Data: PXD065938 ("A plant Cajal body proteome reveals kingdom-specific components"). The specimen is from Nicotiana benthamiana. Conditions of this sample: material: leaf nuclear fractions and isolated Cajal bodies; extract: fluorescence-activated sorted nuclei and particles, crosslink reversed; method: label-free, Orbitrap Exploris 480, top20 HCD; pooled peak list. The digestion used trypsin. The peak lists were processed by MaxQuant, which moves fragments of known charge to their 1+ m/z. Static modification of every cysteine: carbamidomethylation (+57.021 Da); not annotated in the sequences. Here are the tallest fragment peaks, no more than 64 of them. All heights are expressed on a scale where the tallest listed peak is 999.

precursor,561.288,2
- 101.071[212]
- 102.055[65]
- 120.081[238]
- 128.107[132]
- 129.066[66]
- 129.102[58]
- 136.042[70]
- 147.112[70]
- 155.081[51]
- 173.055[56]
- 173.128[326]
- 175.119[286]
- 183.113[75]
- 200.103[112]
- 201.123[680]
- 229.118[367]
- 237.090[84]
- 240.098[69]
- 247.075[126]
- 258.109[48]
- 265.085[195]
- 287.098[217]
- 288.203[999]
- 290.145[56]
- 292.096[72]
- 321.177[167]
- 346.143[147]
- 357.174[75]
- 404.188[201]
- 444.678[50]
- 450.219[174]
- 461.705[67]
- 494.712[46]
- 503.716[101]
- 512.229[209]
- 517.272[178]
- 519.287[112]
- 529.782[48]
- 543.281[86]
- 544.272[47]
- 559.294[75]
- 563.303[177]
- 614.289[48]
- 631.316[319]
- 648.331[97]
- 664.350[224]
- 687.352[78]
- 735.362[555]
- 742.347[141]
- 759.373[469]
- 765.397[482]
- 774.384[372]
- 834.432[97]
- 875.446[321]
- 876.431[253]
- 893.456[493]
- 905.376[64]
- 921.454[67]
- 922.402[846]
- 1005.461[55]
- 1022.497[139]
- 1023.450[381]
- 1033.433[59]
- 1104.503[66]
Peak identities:
147.112 y1 +K
321.177 y3 +SS
450.219 y4 +E
563.303 y5 +L
664.350 y6 +T
765.397 y7 +T
893.456 y8 +Q
1022.497 y9 +E
229.118 b2 +VE
357.174 b3 +Q
129.102 y1-H2O
875.446 y8-H2O
876.431 y8-NH3
201.123 a2
101.071 imm(Q)
102.055 imm(E)
Match: VEQTTLESSK
Chance of being right: 99%
Not ruled out: none
Modified residues: none; Intensity explained: 32%